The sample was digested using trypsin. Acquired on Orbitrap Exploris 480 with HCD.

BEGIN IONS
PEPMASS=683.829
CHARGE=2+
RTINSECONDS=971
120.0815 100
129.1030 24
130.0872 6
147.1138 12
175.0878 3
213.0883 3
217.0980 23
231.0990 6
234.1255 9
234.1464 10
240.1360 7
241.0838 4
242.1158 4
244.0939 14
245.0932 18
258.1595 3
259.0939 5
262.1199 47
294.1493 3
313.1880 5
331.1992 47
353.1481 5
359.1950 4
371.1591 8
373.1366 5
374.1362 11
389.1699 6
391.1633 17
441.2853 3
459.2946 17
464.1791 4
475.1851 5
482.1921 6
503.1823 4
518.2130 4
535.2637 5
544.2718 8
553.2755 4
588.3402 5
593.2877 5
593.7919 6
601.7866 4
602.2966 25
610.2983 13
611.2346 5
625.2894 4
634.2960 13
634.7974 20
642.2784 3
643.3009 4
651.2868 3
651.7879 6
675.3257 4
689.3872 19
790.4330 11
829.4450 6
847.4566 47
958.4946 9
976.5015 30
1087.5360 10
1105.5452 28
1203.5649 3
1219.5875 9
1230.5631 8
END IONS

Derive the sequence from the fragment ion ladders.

Charge 2+ and m/z 683.829 put the neutral mass of the precursor at 1365.643 Da.

Starting from water plus a proton (19.018), the y series reads from the C-terminus:
y1 147.1138: +128.0960 = K
y2 234.1464: +87.0326 = S
y3 331.1992: +97.0528 = P
y4 459.2946: +128.0954 = K
y5 588.3402: +129.0456 = E
y6 689.3872: +101.0470 = T
y7 790.4330: +101.0458 = T
y8 847.4566: +57.0236 = G
y9 976.5015: +129.0449 = E
y10 1105.5452: +129.0437 = E
y11 1219.5875: +114.0423 = N
Final y -> MH+: 147.06 = F

b ions read from the N-terminal end; the starting point is a proton (1.007):
b2 262.1199: +261.1126 = a gap consistent with F + N
b3 391.1633: +129.0434 = E

The match is FNEEGTTEKPSK (calculated mass 1365.641 Da).

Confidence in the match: confident
Peak assignments: 120.0815 [imm(F)], 129.1030 [y1-H2O], 130.0872 [y1-NH3], 147.1138 [y1], 213.0883 [internal TE-H2O], 231.0990 [internal TE], 234.1255 [a2], 234.1464 [y2], 241.0838 [internal EE-H2O], 244.0939 [internal NE], 245.0932 [b2-NH3], 259.0939 [internal EE], 262.1199 [b2], 313.1880 [y3-H2O], 331.1992 [y3], 359.1950 [internal TEK], 373.1366 [internal NEE], 374.1362 [b3-NH3], 389.1699 [internal EGTT], 391.1633 [b3], 441.2853 [y4-H2O], 459.2946 [y4], 503.1823 [b4-NH3], 544.2718 [y10-H2O^2], 553.2755 [y10^2], 588.3402 [y5], 601.7866 [y11-NH3^2], 610.2983 [y11^2], 689.3872 [y6], 790.4330 [y7], 829.4450 [y8-H2O], 847.4566 [y8], 958.4946 [y9-H2O], 976.5015 [y9], 1087.5360 [y10-H2O], 1105.5452 [y10], 1219.5875 [y11]